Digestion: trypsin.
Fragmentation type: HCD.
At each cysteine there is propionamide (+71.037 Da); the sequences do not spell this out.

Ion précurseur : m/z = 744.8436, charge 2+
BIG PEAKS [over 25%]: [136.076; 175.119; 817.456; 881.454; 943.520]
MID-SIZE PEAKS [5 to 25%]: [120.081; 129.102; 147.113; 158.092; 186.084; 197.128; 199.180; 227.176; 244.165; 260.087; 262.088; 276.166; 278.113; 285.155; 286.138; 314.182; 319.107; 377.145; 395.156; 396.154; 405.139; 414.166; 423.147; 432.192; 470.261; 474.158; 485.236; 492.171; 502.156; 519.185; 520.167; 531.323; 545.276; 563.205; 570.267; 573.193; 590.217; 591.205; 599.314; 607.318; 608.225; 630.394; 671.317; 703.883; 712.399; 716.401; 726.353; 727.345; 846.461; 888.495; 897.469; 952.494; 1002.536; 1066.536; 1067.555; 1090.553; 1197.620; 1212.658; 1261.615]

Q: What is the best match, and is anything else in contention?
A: SN[+0.9840]GYNAPITTFM[+15.9949]R
Posterior probability: 0.98
Lower-ranked matches: nothing close

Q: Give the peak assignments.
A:
175.12,y1 +R
570.27,y4 +TFM[+15.9949]
671.32,y5 +T
881.45,y7 +PI
952.49,y8 +A
1066.54,y9 +N
260.09,b3 +SN[+0.9840]G
423.15,b4 +Y
608.23,b6 +NA
158.09,y1-NH3
607.32,y5-CH4SO
817.46,y7-CH4SO
888.50,y8-CH4SO
1002.54,y9-CH4SO
405.14,b4-H2O
519.19,b5-H2O
520.17,b5-NH3
590.22,b6-H2O
591.21,b6-NH3
395.16,a4
120.08,imm F
136.08,imm Y

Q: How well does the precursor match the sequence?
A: Calculated m/z: 744.8430; error: +0.8 ppm.

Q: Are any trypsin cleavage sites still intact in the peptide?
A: The peptide contains none.

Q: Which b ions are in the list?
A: b3, b4 and b6.